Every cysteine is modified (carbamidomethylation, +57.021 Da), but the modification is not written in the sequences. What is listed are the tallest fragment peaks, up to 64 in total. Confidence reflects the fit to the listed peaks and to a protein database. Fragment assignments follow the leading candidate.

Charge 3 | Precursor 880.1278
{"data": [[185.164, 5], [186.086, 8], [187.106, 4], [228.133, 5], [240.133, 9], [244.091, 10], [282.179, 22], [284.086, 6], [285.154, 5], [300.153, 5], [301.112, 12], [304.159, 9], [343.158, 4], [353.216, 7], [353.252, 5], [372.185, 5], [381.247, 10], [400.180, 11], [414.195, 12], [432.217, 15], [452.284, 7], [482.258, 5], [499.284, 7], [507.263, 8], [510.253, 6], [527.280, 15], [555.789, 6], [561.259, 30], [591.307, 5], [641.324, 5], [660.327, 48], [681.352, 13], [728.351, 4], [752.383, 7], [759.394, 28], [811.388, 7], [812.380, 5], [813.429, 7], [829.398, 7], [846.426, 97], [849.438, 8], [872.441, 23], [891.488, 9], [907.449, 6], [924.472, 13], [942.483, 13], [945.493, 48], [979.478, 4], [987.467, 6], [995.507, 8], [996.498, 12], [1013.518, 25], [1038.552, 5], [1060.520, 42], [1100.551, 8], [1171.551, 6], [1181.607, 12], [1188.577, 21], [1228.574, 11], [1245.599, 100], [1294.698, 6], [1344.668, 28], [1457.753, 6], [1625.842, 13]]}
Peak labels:
m/z 186.09: GQ internal
m/z 187.11: VS internal
m/z 228.13: NI internal
m/z 240.13: APA internal
m/z 244.09: EN internal
m/z 282.18: IAP internal
m/z 285.15: VGQ internal
m/z 300.15: b3+
m/z 301.11: GQD internal
m/z 304.16: y2+
m/z 343.16: VEN internal
m/z 353.22: IAPA internal
m/z 381.25: PALV internal
m/z 400.18: VGQD internal
m/z 414.20: b4+
m/z 432.22: y3+
m/z 499.28: a5+
m/z 510.25: b5-NH3+
m/z 527.28: b5+
m/z 561.26: y4+
m/z 641.32: b6+
m/z 660.33: y5+
m/z 728.35: b7+
m/z 759.39: y6+
m/z 811.39: b8-H2O+
m/z 812.38: b8-NH3+
m/z 813.43: y15++
m/z 829.40: b8+
m/z 846.43: y7+
m/z 924.47: b9-H2O+
m/z 942.48: b9+
m/z 945.49: y8+
m/z 995.51: b10-H2O+
m/z 996.50: b10-NH3+
m/z 1013.52: b10+
m/z 1060.52: y9+
m/z 1171.55: y10-NH3+
m/z 1181.61: b12+
m/z 1188.58: y10+
m/z 1228.57: y11-NH3+
m/z 1245.60: y11+
m/z 1294.70: b13+
m/z 1344.67: y12+
m/z 1457.75: y13+
m/z 1625.84: y15+
Sequence: AVENINSTIAPALVGQDVSVVEQER, probability 99%
Protein: phosphopyruvate hydratase (eno1b, A0A671XLB5)
Order taken from the database: A1-E3, P11-A12, E24-R25

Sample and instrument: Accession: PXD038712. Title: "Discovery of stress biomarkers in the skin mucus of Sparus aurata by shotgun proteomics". The sample is from Sparus aurata. Recorded for this sample: material: skin mucus; treatment: repeated net-handling. Digestion of the proteins employed trypsin. Run on Q Exactive.